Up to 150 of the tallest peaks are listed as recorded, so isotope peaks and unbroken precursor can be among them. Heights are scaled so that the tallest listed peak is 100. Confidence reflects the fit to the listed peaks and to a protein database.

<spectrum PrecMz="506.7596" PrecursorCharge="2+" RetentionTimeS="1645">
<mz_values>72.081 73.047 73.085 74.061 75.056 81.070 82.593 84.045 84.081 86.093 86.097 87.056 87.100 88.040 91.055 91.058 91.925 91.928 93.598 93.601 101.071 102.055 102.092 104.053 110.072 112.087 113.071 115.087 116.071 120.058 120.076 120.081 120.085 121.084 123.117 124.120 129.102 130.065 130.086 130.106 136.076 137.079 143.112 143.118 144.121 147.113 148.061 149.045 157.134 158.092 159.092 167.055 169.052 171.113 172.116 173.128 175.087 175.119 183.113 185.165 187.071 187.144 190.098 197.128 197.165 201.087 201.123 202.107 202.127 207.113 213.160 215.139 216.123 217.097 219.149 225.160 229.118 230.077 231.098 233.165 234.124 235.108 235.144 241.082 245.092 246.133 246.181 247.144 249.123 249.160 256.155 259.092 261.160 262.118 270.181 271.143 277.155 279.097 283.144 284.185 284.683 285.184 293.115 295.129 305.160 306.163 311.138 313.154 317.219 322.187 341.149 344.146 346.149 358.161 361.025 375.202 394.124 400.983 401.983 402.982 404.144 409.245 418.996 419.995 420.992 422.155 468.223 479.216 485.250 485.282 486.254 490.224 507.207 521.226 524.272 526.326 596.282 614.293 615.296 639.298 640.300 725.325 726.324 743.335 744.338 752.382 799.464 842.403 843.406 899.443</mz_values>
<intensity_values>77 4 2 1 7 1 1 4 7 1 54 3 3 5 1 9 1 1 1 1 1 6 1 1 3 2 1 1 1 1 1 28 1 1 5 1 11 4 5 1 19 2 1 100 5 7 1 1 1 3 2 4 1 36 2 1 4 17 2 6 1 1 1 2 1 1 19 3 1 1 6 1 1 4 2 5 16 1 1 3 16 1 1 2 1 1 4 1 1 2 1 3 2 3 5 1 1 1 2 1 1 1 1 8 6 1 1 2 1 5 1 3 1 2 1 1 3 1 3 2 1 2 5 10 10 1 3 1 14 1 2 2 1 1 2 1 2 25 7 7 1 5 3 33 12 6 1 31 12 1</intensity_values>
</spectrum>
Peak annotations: 72.081 is imm(V), 73.085 is imm(V)+i, 84.045 is imm(E-18), 86.097 is imm(L/I), 87.100 is imm(L/I)+i, 102.055 is imm(E), 112.087 is imm(R-17), 120.081 is imm(F), 121.084 is imm(F)+i, 136.076 is imm(Y), 137.079 is imm(Y)+i, 143.118 is a2, 144.121 is a2+i, 158.092 is y1-17, 171.113 is b2, 172.116 is b2+i, 175.119 is y1, 185.165 is internal IV-28, 201.123 is internal VE-28, 202.127 is internal VE-28+i, 213.160 is internal IV, 229.118 is internal VE, 231.098 is internal EE-28, 241.082 is internal EE-18, 259.092 is internal EE, 270.181 is b3, 283.144 is internal YF-28, 293.115 is internal EY, 305.160 is y2-17, 306.163 is y2-17+i, 311.138 is internal YF, 322.187 is y2, 358.161 is internal VEE, 404.144 is internal EEY-18, 422.155 is internal EEY, 468.223 is y3-17, 485.250 is y3, 486.254 is y3+i, 521.226 is internal VEEY, 596.282 is y4-18, 614.293 is y4, 615.296 is y4+i, 725.325 is y5-18, 726.324 is y5-18+i, 743.335 is y5, 744.338 is y5+i, 842.403 is y6, 843.406 is y6+i
Peptide call: GIVEEYFR
Reliability: 99%
Elemental formula: C47H69N11O14
Calculated monoisotopic mass: 1011.5025 Da
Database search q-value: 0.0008
Protein: ATP synthase subunit delta (atpH, A3DIM6)
Protein positions: 90-97
Protein's organism: Acetivibrio thermocellus
Neutral mass: 1011.505 Da

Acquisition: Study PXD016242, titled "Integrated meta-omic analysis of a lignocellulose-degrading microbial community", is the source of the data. Sample conditions: organism: SEM1b microbial consortium (Ruminiclostridium thermocellum, Coprothermobacter proteolyticus, Methanothermobacter thermautotrophicus and others); material: cells from culture; medium: spruce cellulose medium; time: 13 h. Protease: trypsin. These are HCD spectra acquired on Q Exactive.